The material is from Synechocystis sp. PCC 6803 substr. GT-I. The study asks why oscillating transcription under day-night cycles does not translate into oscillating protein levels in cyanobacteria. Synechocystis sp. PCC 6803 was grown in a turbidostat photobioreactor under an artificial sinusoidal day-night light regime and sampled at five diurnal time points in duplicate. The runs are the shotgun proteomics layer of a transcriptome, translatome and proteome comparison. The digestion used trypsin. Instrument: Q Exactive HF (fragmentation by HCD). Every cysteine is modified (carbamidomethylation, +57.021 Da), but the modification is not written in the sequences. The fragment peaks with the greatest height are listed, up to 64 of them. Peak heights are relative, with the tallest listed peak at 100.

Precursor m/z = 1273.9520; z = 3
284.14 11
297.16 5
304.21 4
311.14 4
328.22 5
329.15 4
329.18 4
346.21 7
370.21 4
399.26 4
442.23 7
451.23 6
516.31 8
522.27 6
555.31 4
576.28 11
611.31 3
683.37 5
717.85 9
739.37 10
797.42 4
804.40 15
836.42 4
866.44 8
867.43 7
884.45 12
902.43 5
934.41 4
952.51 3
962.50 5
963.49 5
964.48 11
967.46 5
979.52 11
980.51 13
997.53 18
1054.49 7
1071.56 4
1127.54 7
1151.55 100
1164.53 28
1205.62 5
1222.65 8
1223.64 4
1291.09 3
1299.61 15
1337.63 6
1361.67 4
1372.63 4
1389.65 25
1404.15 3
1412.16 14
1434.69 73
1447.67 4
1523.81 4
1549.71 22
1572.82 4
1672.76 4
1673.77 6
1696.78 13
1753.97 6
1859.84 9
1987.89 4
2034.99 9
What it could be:
#1 IEAQLQNSLPQPQAGGSLQYFDPWPSYCQGLQAK (prob. 99%)
Elemental formula: C171H255N45O53S
Calculated monoisotopic mass: 3818.8363 Da
Share of listed intensity explained: 71%
Source protein: Slr1334 protein (slr1334, P74027)
Species: Synechocystis sp.
Ion assignments: 346.21 y3 | 516.31 y5 | 804.40 y7 | 967.46 y8 | 1054.49 y9 | 1151.55 y10 | 576.28 y10++ | 1337.63 y11 | 1434.69 y12 | 717.85 y12++ | 1549.71 y13 | 1696.78 y14 | 1859.84 y15 | 1987.89 y16 | 1299.61 y23++ | 1412.16 y25++ | 442.23 b4 | 555.31 b5 | 683.37 b6 | 797.42 b7 | 884.45 b8 | 997.53 b9 | 329.18 y3-NH3 | 1291.09 y23-NH3++ | 866.44 b8-H2O | 867.43 b8-NH3 | 979.52 b9-H2O | 980.51 b9-NH3 | 1205.62 b11-NH3 | 284.14 internal-PW | 297.16 internal-PQA | 311.14 internal-EAQ-H2O | 329.15 internal-EAQ | 370.21 internal-QLQ | 451.23 internal-PQPQ | 522.27 internal-PQPQA